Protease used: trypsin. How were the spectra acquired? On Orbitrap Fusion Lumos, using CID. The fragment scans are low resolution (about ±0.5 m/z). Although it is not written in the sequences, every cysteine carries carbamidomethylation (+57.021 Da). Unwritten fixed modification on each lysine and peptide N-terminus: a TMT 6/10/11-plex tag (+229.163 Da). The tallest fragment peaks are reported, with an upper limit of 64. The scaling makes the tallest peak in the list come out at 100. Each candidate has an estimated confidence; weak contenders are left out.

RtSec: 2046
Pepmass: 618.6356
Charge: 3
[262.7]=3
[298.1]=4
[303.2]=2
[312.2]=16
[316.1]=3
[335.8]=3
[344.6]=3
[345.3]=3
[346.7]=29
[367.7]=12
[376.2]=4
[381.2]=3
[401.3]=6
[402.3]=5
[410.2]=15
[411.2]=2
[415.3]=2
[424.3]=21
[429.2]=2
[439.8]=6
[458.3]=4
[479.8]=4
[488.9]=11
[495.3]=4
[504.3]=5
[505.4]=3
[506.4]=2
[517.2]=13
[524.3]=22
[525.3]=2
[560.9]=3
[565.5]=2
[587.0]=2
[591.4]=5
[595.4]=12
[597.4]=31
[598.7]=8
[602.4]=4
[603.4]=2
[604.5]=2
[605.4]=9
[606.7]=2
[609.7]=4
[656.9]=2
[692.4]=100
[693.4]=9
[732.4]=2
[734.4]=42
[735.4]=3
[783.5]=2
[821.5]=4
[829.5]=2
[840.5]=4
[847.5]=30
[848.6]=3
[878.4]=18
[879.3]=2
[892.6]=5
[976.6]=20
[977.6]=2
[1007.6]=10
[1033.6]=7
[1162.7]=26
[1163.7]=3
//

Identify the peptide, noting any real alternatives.
DIM(ox)EIEGEPAPDHR
Match probability: 99%

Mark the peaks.
y6: 692.4
b4: 734.4
b5: 847.5
y6++: 346.7
b8: 1162.7
y4: 524.3
b5++: 424.3
b6: 976.6
y8: 878.4
y2: 312.2
y3-NH3: 410.2
b7++: 517.2
y5: 595.4
b4++: 367.7
b6++: 488.9
y9: 1007.6
b3: 605.4
y6 iso1: 693.4
b7: 1033.6
y8++: 439.8
b13++: 840.5
b2: 458.3
y7: 821.5
b5 iso1: 848.6
y4++: 262.7
y10++: 560.9
b8 iso1: 1163.7
b4 iso1: 735.4
b1: 345.3
y8 iso1: 879.3
b10-H2O++: 656.9
y4 iso1: 525.3
y3-NH3 iso1: 411.2
b6 iso1: 977.6

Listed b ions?
b1, b2, b3, b4, b5, b6, b7, b8 and b13.

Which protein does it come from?
Microtubule-actin cross-linking factor 1, isoforms 1/2/3/4/5 (MACF1, Q9UPN3), residues 4067 to 4080.

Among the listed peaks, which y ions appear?
y2, y4, y5, y6, y7, y8, y9 and y10.